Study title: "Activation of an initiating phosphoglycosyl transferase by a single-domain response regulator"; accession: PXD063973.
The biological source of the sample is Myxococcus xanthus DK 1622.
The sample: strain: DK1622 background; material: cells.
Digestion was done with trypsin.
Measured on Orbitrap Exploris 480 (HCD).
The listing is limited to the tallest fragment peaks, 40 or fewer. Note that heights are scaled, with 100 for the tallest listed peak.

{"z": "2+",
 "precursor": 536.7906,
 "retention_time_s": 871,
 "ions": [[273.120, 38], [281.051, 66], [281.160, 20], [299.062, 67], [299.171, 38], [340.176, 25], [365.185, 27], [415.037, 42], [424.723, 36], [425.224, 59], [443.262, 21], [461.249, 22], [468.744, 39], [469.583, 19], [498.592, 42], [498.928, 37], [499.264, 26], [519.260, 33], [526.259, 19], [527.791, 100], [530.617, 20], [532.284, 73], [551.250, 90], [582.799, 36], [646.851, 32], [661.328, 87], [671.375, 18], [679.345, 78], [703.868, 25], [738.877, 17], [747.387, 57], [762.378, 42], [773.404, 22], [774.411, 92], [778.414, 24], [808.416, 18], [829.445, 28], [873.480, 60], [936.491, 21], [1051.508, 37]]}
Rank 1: QAVLEAASGAR [near certain, 99%]
Modifications: none
Formula: C44H77N15O16
Theoretical neutral mass: 1071.5673 Da
Explained intensity: 30%
Backbone bonds with an ion: 5 of 10
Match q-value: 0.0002
Precursor neutral mass: 1071.567 Da
Residues whose order the peaks leave open: Q1-A2, A7-R11
Annotation: 281.160 [b3-H2O], 299.171 [b3], 461.249 [y5], 527.791 [p-H2O++], 532.284 [y6], 661.328 [y7], 774.411 [y8], 873.480 [y9]
Further peaks fit a co-eluting peptide: LSNKIDSAVKGEMSK, charge 3, m/z 536.29; its peaks: 365.185 [y3], 443.262 [b4], 551.250 [y5], 671.375 [b6], 679.345 [y6], 778.414 [y7], 829.445 [b8], 1051.508 [y10]